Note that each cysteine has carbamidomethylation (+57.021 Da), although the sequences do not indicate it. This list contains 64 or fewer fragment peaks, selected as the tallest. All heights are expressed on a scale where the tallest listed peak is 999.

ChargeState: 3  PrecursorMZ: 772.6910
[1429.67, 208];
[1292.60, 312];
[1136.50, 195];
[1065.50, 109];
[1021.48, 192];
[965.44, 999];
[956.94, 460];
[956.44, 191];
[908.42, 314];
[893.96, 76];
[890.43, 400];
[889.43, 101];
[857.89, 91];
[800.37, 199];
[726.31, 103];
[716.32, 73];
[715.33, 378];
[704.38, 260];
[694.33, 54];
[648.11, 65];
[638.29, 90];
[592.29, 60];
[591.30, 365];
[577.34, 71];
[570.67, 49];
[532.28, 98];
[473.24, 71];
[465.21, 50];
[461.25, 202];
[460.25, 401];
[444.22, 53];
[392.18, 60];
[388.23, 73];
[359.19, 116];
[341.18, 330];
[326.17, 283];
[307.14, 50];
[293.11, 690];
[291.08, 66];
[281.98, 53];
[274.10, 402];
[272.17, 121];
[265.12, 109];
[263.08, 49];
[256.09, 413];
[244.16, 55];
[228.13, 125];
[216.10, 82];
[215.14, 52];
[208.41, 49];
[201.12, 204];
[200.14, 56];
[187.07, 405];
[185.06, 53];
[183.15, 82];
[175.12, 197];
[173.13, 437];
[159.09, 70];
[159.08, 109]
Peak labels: 175.12 y1, 272.17 y2, 460.25 y4, 591.30 y5, 704.38 y6, 890.43 y8, 1021.48 y9, 1136.50 y10, 1292.60 y12, 1429.67 y13, 715.33 y13^2, 800.37 y15^2, 857.89 y16^2, 908.42 y17^2, 965.44 y18^2, 1065.50 y20^2, 187.07 b2, 274.10 b3, 638.29 y12-NH3^2, 956.44 y18-H2O^2, 956.94 y18-NH3^2, 256.09 b3-H2O, 159.08 a2, 173.13 int(SI-CO), 200.14 int(IN-CO), 201.12 int(SI), 216.10 int(NT), 228.13 int(IN)
Peptide matches:
* ADSINTDGLHGVDMGELMSTPR (confidence 99%)
Modifications: none | Precursor mass error: -0.4 ppm | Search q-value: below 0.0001 | From protein: phosphoenolpyruvate carboxykinase (GTP) (TRIADDRAFT_49773, B3RIR2) | Position in protein: 547-568 | Neutral mass: 2315.051 Da

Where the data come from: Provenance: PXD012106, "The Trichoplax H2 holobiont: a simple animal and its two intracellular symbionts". Material from Trichoplax sp. H2 was analysed. Experimental condition: material: whole animals. Digestion of the proteins employed trypsin. Spectra were recorded on Q Exactive using HCD fragmentation.